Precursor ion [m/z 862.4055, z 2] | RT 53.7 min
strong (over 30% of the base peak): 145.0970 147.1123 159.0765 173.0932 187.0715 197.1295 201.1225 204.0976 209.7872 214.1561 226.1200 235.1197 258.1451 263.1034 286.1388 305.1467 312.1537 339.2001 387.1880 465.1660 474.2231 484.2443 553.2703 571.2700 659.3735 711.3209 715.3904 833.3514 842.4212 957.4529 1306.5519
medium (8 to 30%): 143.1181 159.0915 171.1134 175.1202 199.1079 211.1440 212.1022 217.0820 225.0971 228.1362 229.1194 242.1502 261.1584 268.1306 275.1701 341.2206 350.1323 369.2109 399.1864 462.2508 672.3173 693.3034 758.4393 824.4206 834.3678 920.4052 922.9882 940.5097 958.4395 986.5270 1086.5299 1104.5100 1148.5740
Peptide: TGLDSPTGIDFSDITAN
P(correct): 99%
Mods: none
Mass error: +0.9 ppm
Matched intensity: 32%
Bond coverage: 10 of 16
Protein match: Fibronectin (FN1, P02751)
Protein's organism: Homo sapiens
Observed mass: 1722.796 Da
Specificity: one end was not made by the enzyme
Order taken from the database: T1-G2, L3-D4, G8-I9, S12-I14, A16-N17
Fragment matches: y2 at 204.0976; y3 at 305.1467; b2 at 159.0765; b4 at 387.1880; b5 at 474.2231; b6 at 571.2700; b7 at 672.3173; b9 at 842.4212; b10 at 957.4529; b11 at 1104.5100; y2-NH3 at 187.0715; b6-H2O at 553.2703; b8-H2O at 711.3209; b9-H2O at 824.4206; b11-H2O at 1086.5299; internal-GLD at 286.1388; internal-DFS at 350.1323; internal-PTGI at 369.2109

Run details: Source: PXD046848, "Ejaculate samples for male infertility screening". The sample derives from Homo sapiens. Experimental condition: material: seminal plasma; clinical group: healthy normozoospermic fertile. The proteins had been digested by trypsin. The spectra were recorded on Q Exactive HF.